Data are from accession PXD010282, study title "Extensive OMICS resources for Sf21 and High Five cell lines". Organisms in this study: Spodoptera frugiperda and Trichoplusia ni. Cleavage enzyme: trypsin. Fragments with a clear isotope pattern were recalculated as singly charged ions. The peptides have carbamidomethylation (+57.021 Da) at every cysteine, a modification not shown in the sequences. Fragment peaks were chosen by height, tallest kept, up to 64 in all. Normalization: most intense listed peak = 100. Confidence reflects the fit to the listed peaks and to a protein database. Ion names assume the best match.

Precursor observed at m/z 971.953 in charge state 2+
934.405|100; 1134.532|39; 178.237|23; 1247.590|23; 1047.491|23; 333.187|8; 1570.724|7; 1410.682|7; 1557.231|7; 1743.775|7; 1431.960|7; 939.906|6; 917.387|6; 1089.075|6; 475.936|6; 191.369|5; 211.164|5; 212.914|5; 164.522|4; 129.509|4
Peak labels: y3 +SAR 333.19 | y9 934.41 | y10 +L 1047.49 | y11 +S 1134.53 | y12 +L 1247.59 | y13 +Y 1410.68 | y14 +C 1570.72 | y9-NH3 917.39
Call: LTSACYLSLPSCAADSAR (strong, 90%)
Modifications: only the fixed ones; Molecular formula: C80H131N23O29S2; Monoisotopic mass: 1941.8924 Da; Matched intensity: 72%; Cleavages seen: 7 of 17; Protein match: Dedicator of cytokinesis protein 3 isoform X1 (LOC113502591, A0A7E5WH49); Residues: 574-591; Protein's organism: Trichoplusia ni; Neutral mass: 1941.891 Da